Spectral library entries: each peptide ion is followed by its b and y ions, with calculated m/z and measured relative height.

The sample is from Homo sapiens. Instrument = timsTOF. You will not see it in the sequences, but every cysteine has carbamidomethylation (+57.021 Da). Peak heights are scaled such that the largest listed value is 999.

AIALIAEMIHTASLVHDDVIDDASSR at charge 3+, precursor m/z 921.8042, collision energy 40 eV
369.250: I = 537 <b4>; 420.220: I = 329 <y4>; 482.334: I = 537 <b5>; 535.247: I = 255 <y5>; 553.371: I = 255 <b6>; 615.273: I = 999 <y11 2+>
650.274: I = 603 <y6>; 763.358: I = 349 <y7>; 836.466: I = 630 <b16 2+>; 850.908: I = 382 <y16 2+>; 919.437: I = 496 <y17 2+>; 926.538: I = 852 <b9>
951.493: I = 141 <b18 2+>; 975.979: I = 355 <y18 2+>; 1063.597: I = 798 <b10>; 1141.540: I = 603 <y21 2+>; 1198.082: I = 335 <y22 2+>; 1229.539: I = 335 <y11>
1290.142: I = 570 <y24 2+>; 1328.608: I = 396 <y12>

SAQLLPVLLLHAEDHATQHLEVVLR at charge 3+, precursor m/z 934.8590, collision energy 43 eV
287.135: I = 368 <b3>; 288.203: I = 339 <y2>; 400.219: I = 999 <b4>; 486.340: I = 292 <y4>; 497.296: I = 296 <y8 2+>; 513.303: I = 368 <b5>
615.382: I = 237 <y5>; 651.867: I = 318 <y11 2+>; 709.424: I = 284 <b7>; 728.466: I = 372 <y6>; 822.508: I = 483 <b8>; 854.973: I = 237 <b16 2+>
865.525: I = 271 <y7>; 877.950: I = 93 <y15 2+>; 934.492: I = 80 <y16 2+>; 935.592: I = 406 <b9>; 991.034: I = 152 <y17 2+>; 1047.576: I = 284 <y18 2+>
1048.677: I = 93 <b10>; 1094.597: I = 254 <b20 2+>; 1094.632: I = 123 <y9>; 1097.111: I = 220 <y19 2+>; 1145.637: I = 334 <y20 2+>; 1165.669: I = 432 <y10>
1185.735: I = 131 <b11>; 1202.179: I = 144 <y21 2+>; 1208.653: I = 212 <b22 2+>; 1258.721: I = 347 <y22 2+>; 1617.834: I = 178 <y14>

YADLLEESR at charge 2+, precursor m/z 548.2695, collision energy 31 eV
235.108: I = 232 <b2>; 262.151: I = 256 <y2>; 350.135: I = 458 <b3>; 391.194: I = 110 <y3>; 520.236: I = 410 <y4>; 633.320: I = 999 <y5>
746.404: I = 648 <y6>; 861.431: I = 74 <y7>; 932.468: I = 529 <y8>

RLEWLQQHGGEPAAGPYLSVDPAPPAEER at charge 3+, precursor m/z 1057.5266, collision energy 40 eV
698.347: I = 476 <y6>; 751.879: I = 929 <b13 2+>; 787.397: I = 465 <b14 2+>; 866.437: I = 743 <y8>; 918.960: I = 790 <y18 2+>; 954.516: I = 337 <b7>
983.481: I = 848 <y19 2+>; 1002.508: I = 244 <b18 2+>; 1040.503: I = 999 <y21 2+>; 1046.024: I = 604 <b19 2+>; 1095.558: I = 662 <b20 2+>; 1153.072: I = 337 <b21 2+>
1167.564: I = 290 <y11>

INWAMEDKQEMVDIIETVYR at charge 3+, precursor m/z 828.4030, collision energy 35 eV
228.134: I = 328 <b2>; 338.182: I = 377 <y2>; 414.214: I = 925 <b3>; 437.251: I = 606 <y3>; 485.251: I = 622 <b4>; 538.298: I = 647 <y4>
623.282: I = 655 <b10 2+>; 667.341: I = 761 <y5>; 688.802: I = 999 <b11 2+>; 738.336: I = 819 <b12 2+>; 745.334: I = 950 <b6>; 748.377: I = 442 <y12 2+>
780.425: I = 475 <y6>; 795.850: I = 696 <b13 2+>; 893.509: I = 606 <y7>; 908.934: I = 385 <b15 2+>; 934.459: I = 672 <y15 2+>; 988.456: I = 180 <b8>
999.979: I = 516 <y16 2+>; 1008.536: I = 483 <y8>; 1035.498: I = 631 <y17 2+>; 1107.604: I = 385 <y9>; 1116.514: I = 328 <b9>; 1128.537: I = 393 <y18 2+>
1185.559: I = 614 <y19 2+>; 1245.557: I = 377 <b10>

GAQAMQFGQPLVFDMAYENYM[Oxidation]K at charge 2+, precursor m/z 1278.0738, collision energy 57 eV
571.254: I = 237 <y4>; 587.261: I = 752 <b6>; 700.297: I = 297 <y5>; 863.360: I = 712 <y6>; 919.409: I = 554 <b9>; 1065.438: I = 999 <y8>
1636.739: I = 544 <y13>